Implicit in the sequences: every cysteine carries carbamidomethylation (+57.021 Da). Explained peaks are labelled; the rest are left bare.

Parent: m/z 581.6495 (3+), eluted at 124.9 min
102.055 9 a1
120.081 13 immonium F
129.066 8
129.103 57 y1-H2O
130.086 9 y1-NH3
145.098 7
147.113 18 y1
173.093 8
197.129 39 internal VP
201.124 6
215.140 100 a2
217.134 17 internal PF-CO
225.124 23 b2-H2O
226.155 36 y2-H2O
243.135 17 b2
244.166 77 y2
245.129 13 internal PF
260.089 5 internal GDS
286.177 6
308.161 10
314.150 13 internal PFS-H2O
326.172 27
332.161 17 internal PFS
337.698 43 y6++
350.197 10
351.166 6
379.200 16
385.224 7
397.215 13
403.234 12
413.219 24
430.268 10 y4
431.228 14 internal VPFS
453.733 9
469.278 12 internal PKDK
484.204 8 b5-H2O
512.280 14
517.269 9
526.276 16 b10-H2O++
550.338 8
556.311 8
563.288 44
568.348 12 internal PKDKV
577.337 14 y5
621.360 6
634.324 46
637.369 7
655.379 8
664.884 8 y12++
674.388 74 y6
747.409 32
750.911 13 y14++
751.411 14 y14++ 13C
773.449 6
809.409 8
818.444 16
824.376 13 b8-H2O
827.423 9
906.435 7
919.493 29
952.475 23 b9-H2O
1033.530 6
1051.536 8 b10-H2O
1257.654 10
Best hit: ELGDSPKDKVPFSVPK, 99%
PTMs: none
Elemental formula: C79H127N19O25
Theoretical neutral mass: 1741.9251 Da
Bonds covered: 7 of 15
Source protein: Interferon-induced 35 kDa protein (IFI35, P80217)
Observed mass: 1741.927 Da
Stretches of unproven order: E1-L2, G3-D4, S5-V10, S13-V14

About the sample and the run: This sample is of Homo sapiens origin. Recorded for this sample: material: cell line; strain: PEO1. Proteolysis was carried out with trypsin. Fragmentation was done with HCD.